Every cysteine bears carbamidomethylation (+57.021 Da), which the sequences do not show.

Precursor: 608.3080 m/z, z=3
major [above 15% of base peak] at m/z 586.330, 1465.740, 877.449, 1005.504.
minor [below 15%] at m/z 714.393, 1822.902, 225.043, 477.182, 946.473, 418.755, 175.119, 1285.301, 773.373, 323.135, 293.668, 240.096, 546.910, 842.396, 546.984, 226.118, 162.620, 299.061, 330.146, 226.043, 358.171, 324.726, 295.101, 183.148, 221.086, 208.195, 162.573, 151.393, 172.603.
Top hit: DNKPSYIQYQPAKDR
Reliability: 0.90
Mods: none | Molecular formula: C80H123N23O26 | Error: +0.7 ppm | Backbone bonds with an ion: 6 of 14 | Observed mass: 1821.902 Da
Annotated peaks: 586.330 y5, 1465.740 y12, 877.449 y7, 1005.504 y8, 714.393 y6, 1822.902 p, 946.473 b8, 175.119 y1, 293.668 y5++, 226.118 QP internal, 358.171 b3

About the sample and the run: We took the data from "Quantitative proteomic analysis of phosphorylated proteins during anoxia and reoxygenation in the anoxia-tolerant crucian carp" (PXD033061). The sample is from Carassius carassius. Recorded for this sample: material: brain; extract: phosphopeptides (TiO2 enrichment). Digestion was done with trypsin. The data come from Q Exactive.